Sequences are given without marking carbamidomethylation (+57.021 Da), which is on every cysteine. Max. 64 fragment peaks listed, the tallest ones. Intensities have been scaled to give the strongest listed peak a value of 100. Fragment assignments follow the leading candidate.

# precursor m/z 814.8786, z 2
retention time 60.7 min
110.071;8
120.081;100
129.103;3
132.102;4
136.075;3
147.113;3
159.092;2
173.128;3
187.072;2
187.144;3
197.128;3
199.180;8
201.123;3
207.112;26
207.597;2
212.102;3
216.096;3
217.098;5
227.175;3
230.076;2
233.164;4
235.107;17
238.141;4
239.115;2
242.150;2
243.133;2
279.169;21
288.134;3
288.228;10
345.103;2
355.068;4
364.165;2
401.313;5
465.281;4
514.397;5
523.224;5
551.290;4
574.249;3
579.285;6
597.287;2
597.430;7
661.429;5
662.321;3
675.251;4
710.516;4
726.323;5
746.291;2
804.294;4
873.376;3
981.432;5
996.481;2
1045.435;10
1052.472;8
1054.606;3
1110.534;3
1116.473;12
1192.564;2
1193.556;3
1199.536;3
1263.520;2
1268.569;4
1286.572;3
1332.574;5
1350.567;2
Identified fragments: {"y1": 132.102, "y2": 279.169, "b3": 242.150, "b6": 579.285, "b7": 726.323, "b8": 873.376, "b10": 1045.435, "b10++": 523.224, "b11": 1116.473, "b13": 1350.567, "b7-CH4SO": 662.321, "b11-CH4SO": 1052.472, "b12-CH4SO": 1199.536, "b13-CH4SO": 1286.572, "b13-H2O": 1332.574, "a6": 551.290, "int(DA)": 187.072, "int(FS-CO)": 207.112, "int(FS-H2O)": 217.098, "int(FS)": 235.107, "int(LE)": 243.133, "immonium H": 110.071, "immonium F": 120.081}
Rank 1: GALEAHM[Oxidation]FGDAFSFI
ID confidence: firm
Mass error: +5.3 ppm
Bonds covered: 8 of 14
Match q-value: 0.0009

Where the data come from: The peptides come from proteins digested with trypsin. Mass spectrometer Q Exactive, fragmentation HCD.